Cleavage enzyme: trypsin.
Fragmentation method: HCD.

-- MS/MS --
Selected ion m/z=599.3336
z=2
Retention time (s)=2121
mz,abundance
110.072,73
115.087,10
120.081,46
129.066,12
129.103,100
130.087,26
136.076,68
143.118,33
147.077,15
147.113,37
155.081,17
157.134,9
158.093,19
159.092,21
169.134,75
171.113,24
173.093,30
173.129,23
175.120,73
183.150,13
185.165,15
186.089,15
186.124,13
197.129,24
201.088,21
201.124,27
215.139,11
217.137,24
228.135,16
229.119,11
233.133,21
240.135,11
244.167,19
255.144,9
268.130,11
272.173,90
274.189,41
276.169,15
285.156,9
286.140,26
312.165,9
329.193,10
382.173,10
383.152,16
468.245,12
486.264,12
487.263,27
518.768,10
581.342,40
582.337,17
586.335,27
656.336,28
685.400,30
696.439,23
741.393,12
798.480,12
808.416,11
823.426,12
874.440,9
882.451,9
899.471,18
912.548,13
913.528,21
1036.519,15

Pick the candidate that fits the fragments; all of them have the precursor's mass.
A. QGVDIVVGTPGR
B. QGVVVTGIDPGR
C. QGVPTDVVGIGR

A fits best.

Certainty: very strong
Assigned peaks: 158.093 (a2) | 175.120 (y1) | 186.089 (b2) | 268.130 (b3-NH3) | 285.156 (b3) | 312.165 (y3-NH3) | 329.193 (y3) | 382.173 (b4-H2O) | 383.152 (b4-NH3) | 487.263 (y5) | 586.335 (y6) | 685.400 (y7) | 798.480 (y8)